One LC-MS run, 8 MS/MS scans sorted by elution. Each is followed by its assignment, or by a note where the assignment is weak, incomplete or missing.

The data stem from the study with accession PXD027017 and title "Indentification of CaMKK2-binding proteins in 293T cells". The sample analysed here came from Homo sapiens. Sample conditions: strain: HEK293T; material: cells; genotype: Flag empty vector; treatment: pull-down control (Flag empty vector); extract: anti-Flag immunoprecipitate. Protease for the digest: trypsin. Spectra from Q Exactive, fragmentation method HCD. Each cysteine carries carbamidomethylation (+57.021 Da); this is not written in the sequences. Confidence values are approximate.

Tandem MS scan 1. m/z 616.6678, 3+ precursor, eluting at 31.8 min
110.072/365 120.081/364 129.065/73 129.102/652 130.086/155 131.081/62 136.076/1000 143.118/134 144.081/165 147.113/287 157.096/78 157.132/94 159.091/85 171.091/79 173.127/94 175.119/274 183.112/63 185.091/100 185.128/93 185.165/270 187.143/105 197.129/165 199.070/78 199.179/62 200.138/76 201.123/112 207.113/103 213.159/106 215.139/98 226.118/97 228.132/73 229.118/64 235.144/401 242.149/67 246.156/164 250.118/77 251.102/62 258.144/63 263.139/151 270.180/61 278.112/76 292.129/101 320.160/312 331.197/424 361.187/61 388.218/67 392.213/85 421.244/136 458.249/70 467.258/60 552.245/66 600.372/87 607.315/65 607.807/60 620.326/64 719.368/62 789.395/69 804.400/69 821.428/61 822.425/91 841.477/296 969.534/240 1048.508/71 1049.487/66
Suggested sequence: unknown
Neutral mass: 1846.982 Da

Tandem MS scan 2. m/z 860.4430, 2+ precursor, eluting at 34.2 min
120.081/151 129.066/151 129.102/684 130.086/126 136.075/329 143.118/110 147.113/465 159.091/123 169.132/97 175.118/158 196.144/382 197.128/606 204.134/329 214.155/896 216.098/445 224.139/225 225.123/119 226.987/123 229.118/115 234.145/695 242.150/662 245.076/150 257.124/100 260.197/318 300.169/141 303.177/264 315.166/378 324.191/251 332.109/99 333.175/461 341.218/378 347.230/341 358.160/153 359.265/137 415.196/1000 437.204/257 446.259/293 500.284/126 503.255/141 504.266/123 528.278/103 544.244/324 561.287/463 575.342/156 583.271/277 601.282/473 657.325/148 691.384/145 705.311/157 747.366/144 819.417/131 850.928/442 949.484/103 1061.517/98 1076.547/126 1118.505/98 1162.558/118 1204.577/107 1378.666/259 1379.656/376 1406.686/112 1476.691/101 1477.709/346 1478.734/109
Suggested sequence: QLVSSQQEQCALLSK selected as M+1
Reliability: near certain
Mods: only the fixed ones | Source protein: Tubulin epsilon and delta complex protein 1 (TEDC1, Q86SX3) | Taxon: Homo sapiens | Neutral mass: 1718.871 Da (M+1 peak) | Order not fixed by the main ion series: Q1-L2, S4-Q6, Q7-Q9, C10-L12
Peak labels: 129.102 = y1-H2O | 130.086 = y1-NH3 | 147.113 = y1 | 214.155 = a2 | 224.139 = b2-H2O | 225.123 = b2-NH3 | 234.145 = y2 | 242.150 = b2 | 324.191 = b3-NH3 | 341.218 = b3 | 347.230 = y3 | 691.384 = y6 | 850.928 = parent-H2O^2 | 1076.547 = y9 | 1378.666 = y12

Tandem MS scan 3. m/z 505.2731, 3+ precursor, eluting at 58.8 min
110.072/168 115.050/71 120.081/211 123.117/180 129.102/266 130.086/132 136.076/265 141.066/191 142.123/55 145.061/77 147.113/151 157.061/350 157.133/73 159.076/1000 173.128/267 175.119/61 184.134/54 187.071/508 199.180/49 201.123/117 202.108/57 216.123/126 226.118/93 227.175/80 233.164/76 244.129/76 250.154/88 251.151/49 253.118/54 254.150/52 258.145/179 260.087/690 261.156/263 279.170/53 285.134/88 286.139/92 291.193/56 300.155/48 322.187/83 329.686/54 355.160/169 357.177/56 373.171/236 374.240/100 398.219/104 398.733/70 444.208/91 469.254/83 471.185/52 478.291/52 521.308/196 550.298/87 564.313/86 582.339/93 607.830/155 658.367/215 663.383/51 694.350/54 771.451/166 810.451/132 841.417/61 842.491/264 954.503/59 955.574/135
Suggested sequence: unknown
Neutral mass: 1512.797 Da

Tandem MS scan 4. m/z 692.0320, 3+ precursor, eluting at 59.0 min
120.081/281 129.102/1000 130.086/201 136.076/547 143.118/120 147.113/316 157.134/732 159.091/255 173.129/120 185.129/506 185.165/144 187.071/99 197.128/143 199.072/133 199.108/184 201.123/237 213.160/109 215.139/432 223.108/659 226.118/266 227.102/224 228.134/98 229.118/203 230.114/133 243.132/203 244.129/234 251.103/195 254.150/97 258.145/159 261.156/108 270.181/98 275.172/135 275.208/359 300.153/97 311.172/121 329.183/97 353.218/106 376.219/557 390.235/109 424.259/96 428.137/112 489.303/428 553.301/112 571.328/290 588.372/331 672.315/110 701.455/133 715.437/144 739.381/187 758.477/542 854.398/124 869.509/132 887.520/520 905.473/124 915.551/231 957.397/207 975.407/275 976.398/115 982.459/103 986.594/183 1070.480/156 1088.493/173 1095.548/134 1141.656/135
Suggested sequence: LGGTIDDCE[Methyl]LVEGLVLTQK
Reliability: toss-up
Other candidates: LGGTID[Methyl]DCELVEGLVLTQK [long shot]; LGGTIDD[Methyl]CELVEGLVLTQK [long shot]
Positional isomers that this scan does not fully resolve.
Source protein: T-complex protein 1 subunit delta (CCT4, P50991) | Taxon: Homo sapiens | Neutral mass: 2073.074 Da
Peak labels (first sequence): 129.102 = y1-H2O | 130.086 = y1-NH3 | 143.118 = a2 | 147.113 = y1 | 228.134 = b3 | 258.145 = y2-NH3 | 270.181 = int(GLV) | 275.172 = y2 | 300.153 = int(EGL) | 311.172 = b4-H2O | 329.183 = b4 | 376.219 = y3 | 424.259 = b5-H2O | 489.303 = y4 | 588.372 = y5 | 672.315 = b7 | 701.455 = y6 | 758.477 = y7 | 869.509 = y8-H2O | 887.520 = y8 | 957.397 = b9-H2O | 975.407 = b9 | 986.594 = y9 | 1070.480 = b10-H2O | 1088.493 = b10

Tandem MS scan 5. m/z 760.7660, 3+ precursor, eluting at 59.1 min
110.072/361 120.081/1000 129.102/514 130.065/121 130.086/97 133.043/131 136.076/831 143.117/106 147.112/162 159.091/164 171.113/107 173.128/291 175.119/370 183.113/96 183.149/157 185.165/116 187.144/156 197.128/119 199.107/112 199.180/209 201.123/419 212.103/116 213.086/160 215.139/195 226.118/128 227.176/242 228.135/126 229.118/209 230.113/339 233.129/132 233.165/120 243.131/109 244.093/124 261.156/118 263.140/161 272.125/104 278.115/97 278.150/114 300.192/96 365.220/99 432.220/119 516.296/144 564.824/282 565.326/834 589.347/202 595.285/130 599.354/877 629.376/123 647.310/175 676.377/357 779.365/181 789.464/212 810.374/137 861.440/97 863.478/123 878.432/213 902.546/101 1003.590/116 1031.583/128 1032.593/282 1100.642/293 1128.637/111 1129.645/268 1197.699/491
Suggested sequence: SLVATSGPQAGLPPTLLSPVAFR selected as M+1
Reliability: very likely
Mods: none | Source protein: Protein downstream neighbor of Son (DONSON, Q9NYP3) | Taxon: Homo sapiens | Neutral mass: 2279.276 Da (M+1 peak) | Order not fixed by the main ion series: S1-L2, A4-L12, P19-F22
Peak labels: 120.081 = imm F | 173.128 = a2 | 175.119 = y1 | 183.113 = b2-H2O | 201.123 = b2 | 300.192 = b3 | 365.220 = int(GLPP) | 589.347 = y5 | 599.354 = y11^2 | 676.377 = y6 | 789.464 = y7 | 902.546 = y8 | 1003.590 = y9 | 1100.642 = y10 | 1197.699 = y11

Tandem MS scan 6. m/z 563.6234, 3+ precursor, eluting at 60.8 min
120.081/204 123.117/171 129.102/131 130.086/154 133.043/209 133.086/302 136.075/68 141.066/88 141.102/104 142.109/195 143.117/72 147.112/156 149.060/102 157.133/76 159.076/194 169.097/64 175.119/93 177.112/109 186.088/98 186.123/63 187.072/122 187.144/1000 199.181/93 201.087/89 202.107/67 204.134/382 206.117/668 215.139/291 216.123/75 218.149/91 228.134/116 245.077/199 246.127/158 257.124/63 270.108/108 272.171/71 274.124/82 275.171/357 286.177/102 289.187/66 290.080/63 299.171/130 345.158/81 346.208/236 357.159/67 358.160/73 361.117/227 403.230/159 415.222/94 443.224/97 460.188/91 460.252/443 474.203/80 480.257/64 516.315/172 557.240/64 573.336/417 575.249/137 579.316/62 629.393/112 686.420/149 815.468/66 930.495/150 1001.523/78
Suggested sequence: none found
Neutral mass: 1687.848 Da

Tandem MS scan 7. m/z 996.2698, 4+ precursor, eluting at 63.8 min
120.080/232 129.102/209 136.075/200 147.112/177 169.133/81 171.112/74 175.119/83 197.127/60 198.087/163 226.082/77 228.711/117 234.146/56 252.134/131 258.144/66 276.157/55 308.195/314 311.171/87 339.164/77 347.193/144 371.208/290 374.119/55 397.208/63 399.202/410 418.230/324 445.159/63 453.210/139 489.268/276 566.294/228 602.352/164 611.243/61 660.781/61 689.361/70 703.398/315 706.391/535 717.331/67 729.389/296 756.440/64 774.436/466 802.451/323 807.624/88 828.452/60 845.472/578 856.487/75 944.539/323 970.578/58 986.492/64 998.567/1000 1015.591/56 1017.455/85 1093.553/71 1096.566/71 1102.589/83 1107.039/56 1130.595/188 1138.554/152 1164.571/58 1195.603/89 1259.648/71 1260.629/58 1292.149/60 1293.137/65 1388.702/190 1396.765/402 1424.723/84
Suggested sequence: KVNFAELPVPPGFPPIPGLESTM[Oxidation]GVEEDAVAATLAAAEK selected as M+3
Reliability: very likely
Mods: oxidation on M23 | Source protein: Coiled-coil and C2 domain-containing protein 1B (CC2D1B, Q5T0F9) | Taxon: Homo sapiens | Neutral mass: 3981.050 Da (M+3 peak) | Order not fixed by the main ion series: K1-E6, P8-V9, P10-F13, P14-I16, P17-V25, E27-A29
Peak labels: 120.080 = imm F | 129.102 = y1-H2O | 147.112 = y1 | 169.133 = int(PV-CO) | 171.112 = int(GL) | 197.127 = int(PV) | 252.134 = int(PPG) | 258.144 = y2-H2O | 276.157 = y2 | 308.195 = int(PPI) | 347.193 = y3 | 374.119 = int(EED) | 397.208 = int(PGLE) | 399.202 = int(PPGF) | 418.230 = y4 | 445.159 = int(EEDA) | 489.268 = y5 | 602.352 = y6 | 689.361 = b6 | 703.398 = y7 | 774.436 = y8 | 802.451 = b7 | 828.452 = y9-NH3 | 845.472 = y9 | 944.539 = y10 | 970.578 = a9 | 998.567 = b9 | 1138.554 = y23^2 | 1259.648 = y13 | 1292.149 = y26^2 | 1388.702 = y14 | 1396.765 = b13

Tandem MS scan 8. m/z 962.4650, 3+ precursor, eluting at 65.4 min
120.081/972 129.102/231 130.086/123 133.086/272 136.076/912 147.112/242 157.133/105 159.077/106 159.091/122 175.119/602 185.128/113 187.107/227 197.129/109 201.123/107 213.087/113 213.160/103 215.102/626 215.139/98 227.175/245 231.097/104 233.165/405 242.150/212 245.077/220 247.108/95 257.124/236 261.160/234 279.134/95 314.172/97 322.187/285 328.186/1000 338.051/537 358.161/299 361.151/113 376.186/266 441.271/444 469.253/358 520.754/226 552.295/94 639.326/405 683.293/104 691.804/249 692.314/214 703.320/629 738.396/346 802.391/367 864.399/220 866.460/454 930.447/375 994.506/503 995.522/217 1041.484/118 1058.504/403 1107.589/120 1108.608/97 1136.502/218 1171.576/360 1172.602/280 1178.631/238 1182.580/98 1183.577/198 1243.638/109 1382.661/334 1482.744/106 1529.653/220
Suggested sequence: FLDPNNYSANYTEIALQQVSM[Oxidation]FFR selected as M+1
Reliability: near certain
Mods: oxidation on M21 | Source protein: PX domain-containing protein kinase-like protein (PXK, Q7Z7A4) | Taxon: Homo sapiens | Neutral mass: 2884.373 Da (M+1 peak) | Order not fixed by the main ion series: F1-L2, P4-Y7, S8-N10, Y11-E13, I14-A15, S20-M21
Peak labels: 120.081 = imm F | 136.076 = imm Y | 157.133 = int(IA-CO) | 159.077 = int(SA) | 175.119 = y1 | 185.128 = int(IA) | 187.107 = int(VS) | 213.087 = int(DP) | 231.097 = int(TE) | 233.165 = a2 | 242.150 = int(LQ) | 257.124 = int(QQ) | 261.160 = b2 | 314.172 = int(EIA) | 322.187 = y2 | 376.186 = b3 | 469.253 = y3 | 520.754 = y8-H2O^2 | 552.295 = y4-CH4SO | 639.326 = y5-CH4SO | 703.320 = y5 | 738.396 = y6-CH4SO | 802.391 = y6 | 864.399 = b7 | 930.447 = y7 | 994.506 = y8-CH4SO | 1041.484 = y8-NH3 | 1058.504 = y8 | 1107.589 = y9-CH4SO | 1136.502 = b10 | 1171.576 = y9 | 1178.631 = y10-CH4SO | 1529.653 = b13